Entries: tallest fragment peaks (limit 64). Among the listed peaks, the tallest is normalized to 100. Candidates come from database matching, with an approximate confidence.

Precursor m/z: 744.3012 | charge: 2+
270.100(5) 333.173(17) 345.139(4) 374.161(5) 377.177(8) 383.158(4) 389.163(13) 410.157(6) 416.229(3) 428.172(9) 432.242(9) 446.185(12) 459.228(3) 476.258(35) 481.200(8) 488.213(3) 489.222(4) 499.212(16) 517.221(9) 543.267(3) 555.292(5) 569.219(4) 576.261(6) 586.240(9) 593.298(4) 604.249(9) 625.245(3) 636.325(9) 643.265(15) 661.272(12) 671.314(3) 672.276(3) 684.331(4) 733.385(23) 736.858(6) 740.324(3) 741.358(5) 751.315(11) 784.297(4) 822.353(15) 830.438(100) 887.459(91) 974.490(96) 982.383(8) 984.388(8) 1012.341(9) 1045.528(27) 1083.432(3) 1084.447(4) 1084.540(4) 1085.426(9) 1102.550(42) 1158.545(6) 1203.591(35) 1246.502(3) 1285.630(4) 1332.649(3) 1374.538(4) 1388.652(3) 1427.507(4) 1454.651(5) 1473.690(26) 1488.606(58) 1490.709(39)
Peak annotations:
  476.26 y4
  751.32 y6 +C(cam)D
  822.35 y7 +A
  982.38 y8 +C(cam)
  1083.43 y9 +T
  1246.50 y10 +Y
  1012.34 b9
  459.23 y4-NH3
  643.27 y11-H2O++
  488.21 b5-H2O
Sequence: PSGYTC(cam)AC(cam)DPGFR (probable)
Elemental formula: C62H90N18O21S2 | Calculated monoisotopic mass: 1486.5969 Da | Matched intensity: 12% | Bonds covered: 6 of 12 | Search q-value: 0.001 | Observed mass: 1486.588 Da | Residues the ladder does not order: P1-G3, C8-D9, P10-R13

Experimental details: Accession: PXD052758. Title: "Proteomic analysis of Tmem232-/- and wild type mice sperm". Source organism: Mus musculus. The sample: material: sperm from caudal epididymis; time: 8 weeks old; multiplexed genotypes: Tmem232 knockout and wild type. The protein sample was treated with trypsin for digestion. Measurements were performed with timsTOF Pro as the instrument. Multiply charged fragments may be listed at their singly charged m/z, since the data were charge-deconvoluted.